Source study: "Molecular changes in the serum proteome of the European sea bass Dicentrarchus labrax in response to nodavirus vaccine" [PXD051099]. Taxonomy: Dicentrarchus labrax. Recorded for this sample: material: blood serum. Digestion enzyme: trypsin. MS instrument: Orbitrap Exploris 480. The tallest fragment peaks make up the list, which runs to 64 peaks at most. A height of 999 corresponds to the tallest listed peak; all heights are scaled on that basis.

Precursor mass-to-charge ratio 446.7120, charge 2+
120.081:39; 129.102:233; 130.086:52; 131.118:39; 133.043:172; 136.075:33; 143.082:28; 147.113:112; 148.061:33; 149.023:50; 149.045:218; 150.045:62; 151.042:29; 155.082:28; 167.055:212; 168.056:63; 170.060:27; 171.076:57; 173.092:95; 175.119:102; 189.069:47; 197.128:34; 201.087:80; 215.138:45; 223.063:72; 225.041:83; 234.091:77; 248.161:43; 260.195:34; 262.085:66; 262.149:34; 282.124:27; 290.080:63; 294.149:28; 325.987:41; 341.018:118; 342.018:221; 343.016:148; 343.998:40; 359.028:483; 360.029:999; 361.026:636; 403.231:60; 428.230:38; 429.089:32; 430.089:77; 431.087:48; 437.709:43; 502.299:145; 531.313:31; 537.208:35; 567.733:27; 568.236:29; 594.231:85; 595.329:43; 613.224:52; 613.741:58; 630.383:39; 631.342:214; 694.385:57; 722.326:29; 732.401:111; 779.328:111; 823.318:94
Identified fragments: a1 133.043, y1 148.061, a2 234.091, b2 262.085, y3 403.231, prec-H2O 2+ 437.709, y4 502.299, y5 631.342
Peptide matches:
* C(cam)TEVRVE - 80%
* something else - 20%